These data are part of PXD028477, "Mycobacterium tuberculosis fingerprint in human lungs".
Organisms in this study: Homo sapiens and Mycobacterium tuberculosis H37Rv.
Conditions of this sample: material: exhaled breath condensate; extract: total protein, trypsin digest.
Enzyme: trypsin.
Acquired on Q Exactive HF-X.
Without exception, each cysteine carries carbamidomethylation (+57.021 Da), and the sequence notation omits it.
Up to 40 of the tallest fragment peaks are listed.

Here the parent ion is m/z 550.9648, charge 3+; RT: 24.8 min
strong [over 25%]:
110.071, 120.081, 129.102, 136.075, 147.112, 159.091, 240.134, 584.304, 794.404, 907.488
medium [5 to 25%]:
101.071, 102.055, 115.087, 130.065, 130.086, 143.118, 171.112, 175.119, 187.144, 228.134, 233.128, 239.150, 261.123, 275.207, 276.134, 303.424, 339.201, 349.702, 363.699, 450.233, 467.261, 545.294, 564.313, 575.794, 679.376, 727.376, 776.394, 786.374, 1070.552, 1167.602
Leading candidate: QKVQPYLDEFQKK
Confidence in the match: 0.99
Error: -3.1 ppm | Cleavages seen: 7 of 12 | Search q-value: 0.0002 | Protein's organism: Bos taurus | Observed mass: 1649.873 Da
Marked peaks: 101.071 a(1) | 102.055 E immonium | 120.081 b(2)-H2O++ | 129.102 y(1)-H2O | 130.086 y(1)-NH3 | 136.075 Y immonium | 147.112 y(1) | 228.134 int. VQ | 233.128 int. PY-CO | 239.150 b(2)-H2O | 240.134 b(2)-NH3 | 261.123 int. PY | 275.207 y(2) | 276.134 int. FQ | 339.201 b(3)-NH3 | 363.699 b(6)-H2O++ | 467.261 b(4)-NH3 | 545.294 precursor-NH3+++ | 564.313 b(5)-NH3 | 575.794 y(9)-NH3++ | 584.304 y(9)++ | 679.376 y(5) | 727.376 b(6)-NH3 | 776.394 y(6)-H2O | 794.404 y(6) | 907.488 y(7) | 1070.552 y(8) | 1167.602 y(9)